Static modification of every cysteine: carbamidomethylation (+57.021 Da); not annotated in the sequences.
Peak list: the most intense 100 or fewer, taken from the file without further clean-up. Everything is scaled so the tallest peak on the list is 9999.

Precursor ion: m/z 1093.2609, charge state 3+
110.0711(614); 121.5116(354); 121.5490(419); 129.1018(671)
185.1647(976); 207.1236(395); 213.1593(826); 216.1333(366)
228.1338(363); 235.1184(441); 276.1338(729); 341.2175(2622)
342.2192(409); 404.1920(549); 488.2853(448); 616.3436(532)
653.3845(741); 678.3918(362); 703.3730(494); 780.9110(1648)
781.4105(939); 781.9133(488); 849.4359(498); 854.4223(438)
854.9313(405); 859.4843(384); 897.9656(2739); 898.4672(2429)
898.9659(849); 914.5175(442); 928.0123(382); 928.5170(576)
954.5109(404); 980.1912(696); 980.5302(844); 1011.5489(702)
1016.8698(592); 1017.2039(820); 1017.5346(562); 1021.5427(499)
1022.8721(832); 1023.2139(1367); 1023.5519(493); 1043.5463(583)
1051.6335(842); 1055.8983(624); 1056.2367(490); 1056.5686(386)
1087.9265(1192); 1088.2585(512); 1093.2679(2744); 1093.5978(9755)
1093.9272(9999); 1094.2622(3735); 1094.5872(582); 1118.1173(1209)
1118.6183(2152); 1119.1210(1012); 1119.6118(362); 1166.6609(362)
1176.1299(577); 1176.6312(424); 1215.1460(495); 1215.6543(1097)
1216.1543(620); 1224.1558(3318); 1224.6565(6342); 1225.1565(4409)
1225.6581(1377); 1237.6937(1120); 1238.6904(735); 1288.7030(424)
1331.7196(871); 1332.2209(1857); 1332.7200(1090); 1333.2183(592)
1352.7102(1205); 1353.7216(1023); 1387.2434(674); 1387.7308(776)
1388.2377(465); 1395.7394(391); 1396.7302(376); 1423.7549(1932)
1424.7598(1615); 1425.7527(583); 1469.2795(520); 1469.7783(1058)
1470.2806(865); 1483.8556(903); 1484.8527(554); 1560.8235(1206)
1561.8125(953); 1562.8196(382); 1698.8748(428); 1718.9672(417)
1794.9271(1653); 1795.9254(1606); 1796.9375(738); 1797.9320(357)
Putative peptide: IVQFQSKPN(deam)TILLPHHADADFLLFVLSGR [very high, 99%]
Modifications: deamidation on N9 | Elemental formula: C153H237N39O41 | Precursor mass error: -1.5 ppm | Bond coverage: 18 of 28 | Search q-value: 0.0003 | Residues whose order the peaks leave open: I1-V2, T10-L12, F21-L23, F24-R29
Labelled peaks: 110.0711 -> imm(H) | 185.1647 -> a2 | 207.1236 -> int PH-CO | 213.1593 -> b2 | 216.1333 -> int SK | 228.1338 -> int VQ | 235.1184 -> int PH | 276.1338 -> int QF | 341.2175 -> b3 | 342.2192 -> b3 M+1 | 404.1920 -> int QFQ | 488.2853 -> b4 | 616.3436 -> b5 | 653.3845 -> int PN(deam)TILL | 678.3918 -> y6 | 703.3730 -> b6 | 780.9110 -> y14++ | 781.4105 -> y14++ M+1 | 781.9133 -> y14++ M+2 | 849.4359 -> y15++ | 859.4843 -> b15++ | 897.9656 -> y16++ | 898.4672 -> y16++ M+1 | 898.9659 -> y16++ M+2 | 928.0123 -> b16++ | 928.5170 -> b8 | 954.5109 -> y17++ | 1043.5463 -> b9 | 1051.6335 -> y9 | 1118.1173 -> y20++ | 1118.6183 -> y20++ M+1 | 1119.1210 -> y20++ M+2 | 1166.6609 -> y10 | 1215.1460 -> y22-H2O++ | 1215.6543 -> y22-NH3++ | 1216.1543 -> y22-NH3++ M+1 | 1224.1558 -> y22++ | 1224.6565 -> y22++ M+1 | 1225.1565 -> y22++ M+2 | 1225.6581 -> y22++ M+3 | 1237.6937 -> y11 | 1238.6904 -> y11 M+1 | 1331.7196 -> y24++ | 1332.2209 -> y24++ M+1 | 1332.7200 -> y24++ M+2 | 1333.2183 -> y24++ M+3 | 1352.7102 -> y12 | 1353.7216 -> y12 M+1 | 1387.2434 -> y25-NH3++ | 1395.7394 -> y25++ | 1423.7549 -> y13 | 1424.7598 -> y13 M+1 | 1425.7527 -> y13 M+2 | 1469.2795 -> y26++ | 1469.7783 -> y26++ M+1 | 1470.2806 -> y26++ M+2 | 1483.8556 -> b13 | 1484.8527 -> b13 M+1 | 1560.8235 -> y14 | 1794.9271 -> y16 | 1795.9254 -> y16 M+1 | 1796.9375 -> y16 M+2 | 1797.9320 -> y16 M+3

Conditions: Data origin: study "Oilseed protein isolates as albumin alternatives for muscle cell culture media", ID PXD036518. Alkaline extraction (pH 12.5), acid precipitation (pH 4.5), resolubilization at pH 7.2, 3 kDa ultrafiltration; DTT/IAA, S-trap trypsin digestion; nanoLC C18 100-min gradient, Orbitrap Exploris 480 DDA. Recorded for this sample: organism: Glycine max; material: soybean protein isolate; extract: alkaline extraction, acid precipitation, soluble at pH 7.2, ultrafiltration 3 kDa. Digested with trypsin. Measured on Orbitrap Exploris 480 (HCD).